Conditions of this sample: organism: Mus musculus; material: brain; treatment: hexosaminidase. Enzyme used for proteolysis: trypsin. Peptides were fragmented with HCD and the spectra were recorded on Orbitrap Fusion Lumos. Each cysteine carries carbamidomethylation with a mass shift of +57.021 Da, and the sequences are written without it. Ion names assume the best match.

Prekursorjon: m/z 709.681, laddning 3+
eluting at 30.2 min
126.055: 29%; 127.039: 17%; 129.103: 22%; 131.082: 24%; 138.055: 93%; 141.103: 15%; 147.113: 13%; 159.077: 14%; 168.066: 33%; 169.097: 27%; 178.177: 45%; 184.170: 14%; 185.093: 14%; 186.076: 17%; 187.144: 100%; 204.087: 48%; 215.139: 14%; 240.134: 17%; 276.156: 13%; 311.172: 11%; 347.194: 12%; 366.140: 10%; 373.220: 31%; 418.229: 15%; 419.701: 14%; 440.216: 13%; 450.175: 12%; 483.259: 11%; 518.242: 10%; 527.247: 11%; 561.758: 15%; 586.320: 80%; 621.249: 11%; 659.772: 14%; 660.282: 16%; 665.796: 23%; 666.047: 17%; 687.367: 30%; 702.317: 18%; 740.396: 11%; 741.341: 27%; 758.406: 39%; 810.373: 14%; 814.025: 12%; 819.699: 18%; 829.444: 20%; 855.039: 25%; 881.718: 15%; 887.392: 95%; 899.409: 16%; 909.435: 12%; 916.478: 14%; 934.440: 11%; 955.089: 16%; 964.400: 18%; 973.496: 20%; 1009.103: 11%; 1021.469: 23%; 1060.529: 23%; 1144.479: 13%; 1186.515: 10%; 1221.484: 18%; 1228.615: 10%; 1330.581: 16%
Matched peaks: y1-H2O (129.103); a2 (131.082); y1 (147.113); b2 (159.077); int. APA (240.134); y2 (276.156); int. APAA (311.172); y3 (347.194); y4 (418.229); int. PAAAE (440.216); int. PAADK (483.259); y6 (586.320); y7 (687.367); y8-H2O (740.396); y8 (758.406); y9 (829.444); b9 (899.409); y10 (916.478); y11 (973.496); y12 (1060.529); y14 (1228.615)
Peptide call: SAPAADKEEPASGSAATPAAAEK (99%)
Backbone bonds with an ion: 13 of 22 | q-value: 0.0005 | Protein: Myristoylated alanine-rich C-kinase substrate (Marcks, P26645) | Species: Mus musculus | Observed mass: 2126.021 Da | Stretches of unproven order: S1-A2, P3-E9, P10-A11, P18-A19